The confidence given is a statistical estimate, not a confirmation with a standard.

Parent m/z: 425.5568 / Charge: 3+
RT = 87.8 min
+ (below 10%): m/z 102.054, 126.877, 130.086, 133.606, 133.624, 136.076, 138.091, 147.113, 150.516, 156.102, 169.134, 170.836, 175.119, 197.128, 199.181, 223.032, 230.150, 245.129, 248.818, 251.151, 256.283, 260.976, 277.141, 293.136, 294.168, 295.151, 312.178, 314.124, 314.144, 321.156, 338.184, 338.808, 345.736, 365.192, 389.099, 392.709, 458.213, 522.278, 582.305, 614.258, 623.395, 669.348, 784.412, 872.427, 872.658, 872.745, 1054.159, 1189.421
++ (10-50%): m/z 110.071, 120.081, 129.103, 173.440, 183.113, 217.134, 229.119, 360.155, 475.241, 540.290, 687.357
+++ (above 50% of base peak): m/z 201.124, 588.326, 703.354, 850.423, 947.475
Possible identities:
#1 VEVPFDLHRY, 0.99
Modifications: none
Chemical formula: C60H87N15O16
Precursor mass error: +2.4 ppm
Bonds covered: 7 of 9
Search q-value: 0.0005
Taxon: Homo sapiens
Fragment matches:
102.054	immonium E
110.071	immonium H
120.081	immonium F
136.076	immonium Y
169.134	int(VP-CO)
197.128	int(VP)
201.124	a2+
217.134	int(PF-CO)
229.119	b2+
245.129	int(PF)
251.151	int(LH)
294.168	int(HR)
321.156	y2-NH3+
338.184	y2+
360.155	int(PFD)
458.213	y3-NH3+
475.241	y3+
522.278	int(DLHR)
588.326	y4+
703.354	y5+
850.423	y6+
947.475	y7+

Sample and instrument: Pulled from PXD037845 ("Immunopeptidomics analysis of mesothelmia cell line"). Sample from Homo sapiens. The peptides were analyzed without enzymatic digestion. Analysis was carried out on Orbitrap Fusion.